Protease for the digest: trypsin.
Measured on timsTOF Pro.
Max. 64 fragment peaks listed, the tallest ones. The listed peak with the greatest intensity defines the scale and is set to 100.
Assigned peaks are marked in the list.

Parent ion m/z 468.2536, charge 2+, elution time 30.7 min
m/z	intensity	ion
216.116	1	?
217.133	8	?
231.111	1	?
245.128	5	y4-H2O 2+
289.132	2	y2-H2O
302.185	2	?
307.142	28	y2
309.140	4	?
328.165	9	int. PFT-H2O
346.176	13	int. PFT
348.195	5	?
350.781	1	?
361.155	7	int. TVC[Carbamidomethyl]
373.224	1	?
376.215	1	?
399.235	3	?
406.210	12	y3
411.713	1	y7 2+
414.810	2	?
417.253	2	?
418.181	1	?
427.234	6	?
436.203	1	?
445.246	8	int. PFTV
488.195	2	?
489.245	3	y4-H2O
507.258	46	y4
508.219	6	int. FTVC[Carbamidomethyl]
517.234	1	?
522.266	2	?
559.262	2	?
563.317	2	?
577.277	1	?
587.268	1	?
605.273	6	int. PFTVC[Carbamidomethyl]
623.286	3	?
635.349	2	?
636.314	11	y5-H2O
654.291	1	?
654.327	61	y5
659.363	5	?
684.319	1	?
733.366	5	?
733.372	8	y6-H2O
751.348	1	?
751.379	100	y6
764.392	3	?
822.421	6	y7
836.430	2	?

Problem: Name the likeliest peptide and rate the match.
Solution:
  LAPFTVC[Carbamidomethyl]K, probability 99%

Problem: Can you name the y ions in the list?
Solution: y2, y3, y4, y5, y6 and y7.